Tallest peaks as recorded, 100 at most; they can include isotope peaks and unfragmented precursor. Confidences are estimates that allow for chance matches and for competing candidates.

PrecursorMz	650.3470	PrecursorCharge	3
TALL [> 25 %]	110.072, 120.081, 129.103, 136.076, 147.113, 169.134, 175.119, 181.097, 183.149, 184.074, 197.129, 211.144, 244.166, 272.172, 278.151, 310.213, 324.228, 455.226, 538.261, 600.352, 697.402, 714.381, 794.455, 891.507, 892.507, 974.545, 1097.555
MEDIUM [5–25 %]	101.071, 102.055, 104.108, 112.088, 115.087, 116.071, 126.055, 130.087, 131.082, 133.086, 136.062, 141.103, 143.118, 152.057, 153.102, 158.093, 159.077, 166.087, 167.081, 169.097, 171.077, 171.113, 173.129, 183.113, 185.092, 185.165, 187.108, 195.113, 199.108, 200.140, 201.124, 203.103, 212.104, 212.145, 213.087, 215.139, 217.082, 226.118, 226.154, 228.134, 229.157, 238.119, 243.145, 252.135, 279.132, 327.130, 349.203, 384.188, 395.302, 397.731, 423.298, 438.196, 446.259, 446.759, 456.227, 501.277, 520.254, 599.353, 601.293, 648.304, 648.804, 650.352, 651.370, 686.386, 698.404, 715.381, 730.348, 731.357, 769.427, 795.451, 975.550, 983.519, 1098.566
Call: VPLLPDNKT(+79.97)PPPPTVQR 99%
Modified residues: phosphorylation on T9 | Elemental formula: C85H142N23O27P | Precursor error: +0.4 ppm | Explained intensity: 35% | Bond coverage: 8 of 16 | Measured neutral mass: 1948.019 Da | Residues whose order the peaks leave open: V1-P2, P5-T9, P13-Q16
Fragment ions:
101.07,immonium Q
112.09,immonium R-NH3
158.09,y1-NH3+
169.13,a2+
175.12,y1+
197.13,b2+
243.15,y4-H2O++
310.21,b3+
324.23,internal PLL
327.13,internal PDN
349.20,y6++
395.30,a4+
397.73,y7++
423.30,b4+
446.26,y8++
446.76,y8++ isotope
455.23,internal PDNK
456.23,internal PDNK isotope
600.35,y5+
650.35,prec+++
697.40,y6+
698.40,y6+ isotope
794.46,y7+
795.45,y7+ isotope
891.51,y8+
892.51,y8+ isotope
974.55,y9-H3PO4+
975.55,y9-H3PO4+ isotope

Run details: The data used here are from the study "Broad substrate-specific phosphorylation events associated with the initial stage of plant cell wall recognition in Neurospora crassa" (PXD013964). In terms of species, the sample is from Neurospora crassa. Sample details: strain: FGSC 2489; genotype: wild type; medium: Vogel's salts, pre-grown on 2% sucrose; treatment: no carbon; time: 1 hour; extract: IMAC phosphopeptide enrichment. Spectra were acquired on Q Exactive.